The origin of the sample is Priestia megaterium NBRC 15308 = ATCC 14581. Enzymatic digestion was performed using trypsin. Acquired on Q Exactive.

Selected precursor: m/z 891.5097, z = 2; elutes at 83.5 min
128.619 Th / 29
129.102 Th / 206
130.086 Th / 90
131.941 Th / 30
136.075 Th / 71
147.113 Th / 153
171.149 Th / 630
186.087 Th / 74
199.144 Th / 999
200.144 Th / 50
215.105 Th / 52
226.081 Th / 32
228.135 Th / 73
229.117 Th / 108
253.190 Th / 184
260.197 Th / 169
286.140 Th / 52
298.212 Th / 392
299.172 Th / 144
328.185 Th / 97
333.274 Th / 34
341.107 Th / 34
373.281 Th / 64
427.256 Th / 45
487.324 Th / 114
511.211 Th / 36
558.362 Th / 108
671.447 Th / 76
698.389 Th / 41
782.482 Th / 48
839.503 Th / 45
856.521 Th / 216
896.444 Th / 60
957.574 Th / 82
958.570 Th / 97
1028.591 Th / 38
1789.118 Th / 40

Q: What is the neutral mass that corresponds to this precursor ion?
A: (m/z − 1.00728) × 2 = 1781.005 Da.

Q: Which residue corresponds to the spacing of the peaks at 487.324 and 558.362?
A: Gap 71.038: alanine (A), residue mass 71.037.

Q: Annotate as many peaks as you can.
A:
147.113 → y1
260.197 → y2
373.281 → y3
487.324 → y4
558.362 → y5
671.447 → y6
856.521 → y8
957.574 → y9
199.144 → b2
298.212 → b3
129.102 → y1-H2O
130.086 → y1-NH3
782.482 → y7-NH3
839.503 → y8-NH3
171.149 → a2
186.087 → int(NA)
228.135 → int(NI)
229.117 → int(VE)
299.172 → int(GQL)
328.185 → int(VVE)
427.256 → int(VVVE)
958.570 → y9 M+1

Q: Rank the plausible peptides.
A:
#1 VVVVENNATGQLANILK [near certain]

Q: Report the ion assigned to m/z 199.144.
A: The peak at m/z 199.144 comes from b2, that is, the first 2 residues (VV), charge 1+.